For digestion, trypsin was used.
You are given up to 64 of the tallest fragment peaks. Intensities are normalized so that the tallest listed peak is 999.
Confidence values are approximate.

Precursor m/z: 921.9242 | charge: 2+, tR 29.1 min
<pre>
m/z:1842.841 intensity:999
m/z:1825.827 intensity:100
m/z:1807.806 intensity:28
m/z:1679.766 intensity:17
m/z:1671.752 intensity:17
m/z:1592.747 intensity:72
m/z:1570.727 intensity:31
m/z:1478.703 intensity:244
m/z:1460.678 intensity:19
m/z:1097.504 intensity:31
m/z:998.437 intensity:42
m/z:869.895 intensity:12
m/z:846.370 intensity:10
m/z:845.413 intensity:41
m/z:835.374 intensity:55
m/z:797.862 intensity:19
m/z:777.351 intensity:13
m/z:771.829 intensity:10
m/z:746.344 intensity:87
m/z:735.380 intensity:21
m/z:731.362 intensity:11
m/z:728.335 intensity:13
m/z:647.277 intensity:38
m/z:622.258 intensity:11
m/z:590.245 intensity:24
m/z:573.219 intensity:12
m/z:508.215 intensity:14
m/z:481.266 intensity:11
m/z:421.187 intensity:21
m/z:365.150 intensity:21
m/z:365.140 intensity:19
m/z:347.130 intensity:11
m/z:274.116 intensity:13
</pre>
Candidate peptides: {"YSNPQGVVYSDETVER": "99%"}
Explained intensity: 83%
Bonds covered: 8 of 15
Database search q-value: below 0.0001
Observed mass: 1841.834 Da
Residues the ladder does not order: P4-Q5, S10-R16
Matched peaks:
<pre>
m/z:1842.841 intensity:999 annotation:p
m/z:1825.827 intensity:100 annotation:n/a
m/z:1807.806 intensity:28 annotation:n/a
m/z:1679.766 intensity:17 annotation:y15
m/z:1671.752 intensity:17 annotation:n/a
m/z:1592.747 intensity:72 annotation:y14
m/z:1570.727 intensity:31 annotation:n/a
m/z:1478.703 intensity:244 annotation:y13
m/z:1460.678 intensity:19 annotation:y13-H2O
m/z:1097.504 intensity:31 annotation:y9
m/z:998.437 intensity:42 annotation:y8
m/z:869.895 intensity:12 annotation:n/a
m/z:846.370 intensity:10 annotation:n/a
m/z:845.413 intensity:41 annotation:b8
m/z:835.374 intensity:55 annotation:y7
m/z:797.862 intensity:19 annotation:n/a
m/z:777.351 intensity:13 annotation:n/a
m/z:771.829 intensity:10 annotation:n/a
m/z:746.344 intensity:87 annotation:b7
m/z:735.380 intensity:21 annotation:n/a
m/z:731.362 intensity:11 annotation:n/a
m/z:728.335 intensity:13 annotation:b7-H2O
m/z:647.277 intensity:38 annotation:b6
m/z:622.258 intensity:11 annotation:n/a
m/z:590.245 intensity:24 annotation:b5
m/z:573.219 intensity:12 annotation:b5-NH3
m/z:508.215 intensity:14 annotation:n/a
m/z:481.266 intensity:11 annotation:n/a
m/z:421.187 intensity:21 annotation:n/a
m/z:365.150 intensity:21 annotation:n/a
m/z:365.140 intensity:19 annotation:b3
m/z:347.130 intensity:11 annotation:b3-H2O
m/z:274.116 intensity:13 annotation:n/a
</pre>